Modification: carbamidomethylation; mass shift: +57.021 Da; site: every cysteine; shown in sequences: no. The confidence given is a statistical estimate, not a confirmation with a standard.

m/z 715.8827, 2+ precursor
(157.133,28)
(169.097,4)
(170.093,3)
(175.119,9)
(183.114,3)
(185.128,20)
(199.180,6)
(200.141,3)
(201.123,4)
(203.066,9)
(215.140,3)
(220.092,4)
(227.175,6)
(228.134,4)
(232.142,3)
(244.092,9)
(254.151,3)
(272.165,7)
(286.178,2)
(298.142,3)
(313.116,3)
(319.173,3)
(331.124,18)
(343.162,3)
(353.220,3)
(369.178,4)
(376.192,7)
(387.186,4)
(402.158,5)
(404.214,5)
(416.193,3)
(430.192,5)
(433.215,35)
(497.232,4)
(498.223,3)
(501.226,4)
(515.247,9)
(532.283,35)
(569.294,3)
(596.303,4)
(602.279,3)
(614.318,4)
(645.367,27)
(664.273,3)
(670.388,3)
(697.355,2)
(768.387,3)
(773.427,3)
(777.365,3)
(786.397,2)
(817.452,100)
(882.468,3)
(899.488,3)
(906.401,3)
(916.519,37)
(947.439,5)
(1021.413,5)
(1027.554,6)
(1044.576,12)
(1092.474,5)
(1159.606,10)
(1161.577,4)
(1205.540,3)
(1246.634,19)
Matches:
1) ALSDQVTAIVGGSGR, confident, 99%
Modifications: none
Molecular formula: C59H103N19O22
Precursor error: -1.2 ppm
Matched intensity: 82%
Bonds covered: 12 of 14
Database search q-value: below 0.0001
From protein: YibQ protein (SPO2148, Q5LRI0)
Position in protein: 370-384
Protein's organism: Ruegeria pomeroyi
Order taken from the database: A1-L2, T7-A8
Ion assignments: y1 (175.119); y2 (232.142); y3 (319.173); y4 (376.192); y5 (433.215); y6 (532.283); y7 (645.367); y9 (817.452); y10 (916.519); y11 (1044.576); y12 (1159.606); y13 (1246.634); b2 (185.128); b4 (387.186); b5 (515.247); b6 (614.318); b8 (786.397); b9 (899.488); y5-17 (416.193); y11-17 (1027.554); b3-18 (254.151); b4-18 (369.178); b5-18 (497.232); b5-17 (498.223); b6-18 (596.303); b7-18 (697.355); b8-18 (768.387); a2 (157.133); int. LS-18 (183.114); int. QV-28 (200.141); int. LS (201.123); int. SD (203.066); int. QV (228.134); int. DQ (244.092); int. TAI (286.178); int. SDQ-18 (313.116); int. SDQ (331.124); int. DQV (343.162); int. SDQV (430.192)

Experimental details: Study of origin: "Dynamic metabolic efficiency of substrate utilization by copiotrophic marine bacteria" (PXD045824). Organisms in this study: Alteromonas macleodii and Ruegeria pomeroyi DSS-3. Sample details: strain: DSS-3; material: cells; medium: acetate. For digestion, trypsin was used. Acquisition instrument: Orbitrap Fusion.